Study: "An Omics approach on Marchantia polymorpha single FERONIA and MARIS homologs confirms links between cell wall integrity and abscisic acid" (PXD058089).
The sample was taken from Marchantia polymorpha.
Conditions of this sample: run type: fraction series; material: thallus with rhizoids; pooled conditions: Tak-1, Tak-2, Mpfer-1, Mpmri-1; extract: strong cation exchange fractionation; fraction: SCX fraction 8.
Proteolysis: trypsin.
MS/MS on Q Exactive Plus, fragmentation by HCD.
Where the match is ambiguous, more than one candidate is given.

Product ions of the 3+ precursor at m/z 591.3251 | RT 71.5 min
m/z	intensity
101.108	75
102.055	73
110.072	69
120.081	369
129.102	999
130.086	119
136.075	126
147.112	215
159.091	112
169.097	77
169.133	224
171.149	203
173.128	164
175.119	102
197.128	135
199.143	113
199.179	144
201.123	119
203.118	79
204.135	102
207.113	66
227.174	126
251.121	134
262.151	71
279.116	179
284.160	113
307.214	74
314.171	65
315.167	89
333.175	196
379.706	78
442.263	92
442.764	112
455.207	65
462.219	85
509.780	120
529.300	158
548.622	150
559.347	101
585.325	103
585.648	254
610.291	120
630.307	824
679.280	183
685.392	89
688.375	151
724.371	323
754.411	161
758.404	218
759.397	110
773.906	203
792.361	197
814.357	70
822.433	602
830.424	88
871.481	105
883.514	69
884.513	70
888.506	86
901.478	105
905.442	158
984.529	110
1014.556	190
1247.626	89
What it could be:
#1 KPVSINDFLKPAEGEK - secure, 99%
Modifications: none; Elemental formula: C80H130N20O25; Monoisotopic mass: 1770.9516 Da; Error: +1.1 ppm; Order not fixed by the main ion series: S4-I5, N6-D7, P11-A12, G14-E15
Identified fragments: 129.102 -> y1-H2O | 630.307 -> y6 | 822.433 -> y15²⁺ | 120.081 -> immonium F | 724.371 -> y13²⁺ | 585.648 -> prec-NH3³⁺ | 169.133 -> int. PV-CO | 758.404 -> y7 | 147.112 -> y1 | 773.906 -> y14²⁺ | 333.175 -> y3 | 1014.556 -> b9 | 173.128 -> int. SI-CO | 754.411 -> b7 | 548.622 -> y15³⁺ | 197.128 -> int. PV | 509.780 -> y9²⁺ | 130.086 -> y1-NH3 | 201.123 -> int. SI | 284.160 -> int. PVS | 901.478 -> b8 | 871.481 -> y8 | 585.325 -> prec-H2O³⁺ | 1247.626 -> y11 | 315.167 -> y3-H2O | 462.219 -> y4 | 379.706 -> y7²⁺ | 169.097 -> int. PA | 101.108 -> a1 | 307.214 -> b3-H2O | 102.055 -> immonium E